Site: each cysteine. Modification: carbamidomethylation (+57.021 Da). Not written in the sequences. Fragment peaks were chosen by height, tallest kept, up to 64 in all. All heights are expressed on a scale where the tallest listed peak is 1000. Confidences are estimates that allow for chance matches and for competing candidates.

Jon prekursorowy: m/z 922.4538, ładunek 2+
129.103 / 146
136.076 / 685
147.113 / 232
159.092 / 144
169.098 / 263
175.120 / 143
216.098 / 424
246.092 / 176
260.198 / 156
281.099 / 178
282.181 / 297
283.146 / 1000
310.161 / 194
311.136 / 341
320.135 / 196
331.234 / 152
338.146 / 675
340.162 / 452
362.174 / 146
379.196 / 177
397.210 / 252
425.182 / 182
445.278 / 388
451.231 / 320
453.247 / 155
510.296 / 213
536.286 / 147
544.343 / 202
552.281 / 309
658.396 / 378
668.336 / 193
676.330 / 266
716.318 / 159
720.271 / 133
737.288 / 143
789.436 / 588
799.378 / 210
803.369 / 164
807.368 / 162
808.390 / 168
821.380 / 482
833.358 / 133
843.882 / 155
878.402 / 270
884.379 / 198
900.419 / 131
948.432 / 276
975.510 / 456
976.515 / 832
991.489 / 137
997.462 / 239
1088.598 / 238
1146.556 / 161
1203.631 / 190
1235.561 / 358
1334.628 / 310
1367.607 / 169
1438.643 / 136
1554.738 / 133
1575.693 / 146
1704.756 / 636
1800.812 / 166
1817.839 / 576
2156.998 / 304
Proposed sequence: IDPALVEDIAMGNVSDGK
Assignment confidence: fairly confident, 90%
Also possible: none
Elemental formula: C78H130N20O29S | Bonds covered: 8 of 17 | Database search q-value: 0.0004 | Protein match: 3-ketoacyl-CoA thiolase (SMACR_07268, A0A8S8ZS70) | Species: Sordaria macrospora | Neutral mass: 1842.893 Da | Residues the ladder does not order: I1-A4, E7-D8, G12-G17
Marked peaks: {"y(1) +K": 147.113, "y(7)": 676.330, "y(8) +M": 807.368, "y(9) +A": 878.402, "y(10) +I": 991.489, "y(12) +ED": 1235.561, "y(13) +V": 1334.628, "b(4)": 397.210, "b(5) +L": 510.296, "y(1)-18": 129.103, "b(4)-18": 379.196}

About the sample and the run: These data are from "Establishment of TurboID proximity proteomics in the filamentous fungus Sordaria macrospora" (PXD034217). Organism(s): Sordaria macrospora. The sample: material: mycelium; medium: Sordaria Westergaard's medium with 50 nM biotin and 40 mg/L arginine; time: 4 days growth; treatment: biotin boost 10 µM, 30 min; extract: biotin affinity purification (Strep-Tactin). The digesting enzyme was trypsin. The instrument was Q Exactive HF. These are deconvoluted peaks, so an ion of higher charge, the precursor included, can appear at its 1+ m/z.